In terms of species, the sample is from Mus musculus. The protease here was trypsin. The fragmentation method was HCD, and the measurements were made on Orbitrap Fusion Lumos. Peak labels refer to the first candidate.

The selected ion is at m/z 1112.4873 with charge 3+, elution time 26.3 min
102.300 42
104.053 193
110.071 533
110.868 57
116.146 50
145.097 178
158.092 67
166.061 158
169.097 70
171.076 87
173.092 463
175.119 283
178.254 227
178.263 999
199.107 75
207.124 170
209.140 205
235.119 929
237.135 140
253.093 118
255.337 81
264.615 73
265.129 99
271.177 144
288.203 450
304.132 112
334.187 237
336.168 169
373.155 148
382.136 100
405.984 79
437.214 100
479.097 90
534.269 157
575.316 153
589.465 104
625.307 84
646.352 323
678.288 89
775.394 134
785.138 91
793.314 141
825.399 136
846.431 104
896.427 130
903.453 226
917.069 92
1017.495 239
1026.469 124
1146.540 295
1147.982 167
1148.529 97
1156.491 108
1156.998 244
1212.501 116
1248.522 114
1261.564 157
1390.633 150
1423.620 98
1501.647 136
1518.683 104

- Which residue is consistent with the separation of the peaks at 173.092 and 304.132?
  Observed 131.040, residue mass 131.040, matched to methionine (M).

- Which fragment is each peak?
  m/z 175.119: y1+
m/z 288.203: y2+
m/z 575.316: y5+
m/z 646.352: y6+
m/z 775.394: y7+
m/z 846.431: y8+
m/z 903.453: y9+
m/z 1017.495: y10+
m/z 1146.540: y11+
m/z 1261.564: y12+
m/z 173.092: b2+
m/z 304.132: b3+
m/z 825.399: b8+
m/z 896.427: b9+
m/z 158.092: y1-NH3+
m/z 271.177: y2-NH3+
m/z 1501.647: y14-NH3+
m/z 373.155: b4-H2O+
m/z 145.097: a2+
m/z 169.097: internal PA
m/z 199.107: internal TP
m/z 207.124: internal PH-CO
m/z 209.140: internal HV-CO
m/z 235.119: internal PH
m/z 237.135: internal HV
m/z 253.093: internal HD
m/z 334.187: internal PHV
m/z 336.168: internal TPH
m/z 382.136: internal EHD
m/z 437.214: internal HVAE
m/z 534.269: internal PHVAE
m/z 678.288: internal PAENEH
m/z 104.053: imm(M)
m/z 110.071: imm(H)

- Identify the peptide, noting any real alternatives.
  1. TAMSTPHVAEPAENEHDEQDENGAEASAELR	99%

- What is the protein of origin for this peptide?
  Moesin (Msn, P26041), residues 465 to 495.